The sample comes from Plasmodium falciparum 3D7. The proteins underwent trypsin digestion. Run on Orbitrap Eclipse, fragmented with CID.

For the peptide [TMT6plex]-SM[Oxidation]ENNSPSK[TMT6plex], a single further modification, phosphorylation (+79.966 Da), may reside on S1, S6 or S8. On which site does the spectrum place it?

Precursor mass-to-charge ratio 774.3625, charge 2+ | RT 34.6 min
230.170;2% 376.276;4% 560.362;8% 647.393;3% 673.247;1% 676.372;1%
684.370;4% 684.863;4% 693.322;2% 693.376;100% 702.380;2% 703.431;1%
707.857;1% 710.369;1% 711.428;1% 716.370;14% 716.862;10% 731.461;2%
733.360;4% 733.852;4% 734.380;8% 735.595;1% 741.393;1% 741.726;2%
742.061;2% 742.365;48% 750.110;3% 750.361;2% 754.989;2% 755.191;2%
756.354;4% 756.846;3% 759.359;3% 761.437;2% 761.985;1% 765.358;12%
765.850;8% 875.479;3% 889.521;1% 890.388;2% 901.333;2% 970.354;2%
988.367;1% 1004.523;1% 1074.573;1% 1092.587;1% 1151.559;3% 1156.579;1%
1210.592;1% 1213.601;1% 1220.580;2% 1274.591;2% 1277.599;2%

The modification resides on S1; written in full, [TMT6plex]-S[Phospho]M[Oxidation]ENNSPSK[TMT6plex]. The modification must be on S1, not on S6, to fit y4 at 647.393, y6 at 875.479 and y8 at 1151.559. Agreement with y3 at 560.362, y4 at 647.393 and y6 at 875.479 is found for S1 but not for S8.

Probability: 0.99
Labelled peaks:
mz,ion
230.17,intact tag
376.28,y1
560.36,y3
647.39,y4
673.25,b3
742.37,precursor-CH4SO 2+
761.44,y5
765.36,precursor-H2O 2+
765.85,precursor-NH3 2+
875.48,y6
890.39,b6-H3PO4
901.33,b5
970.35,b6-H2O
988.37,b6
1004.52,y7
1151.56,y8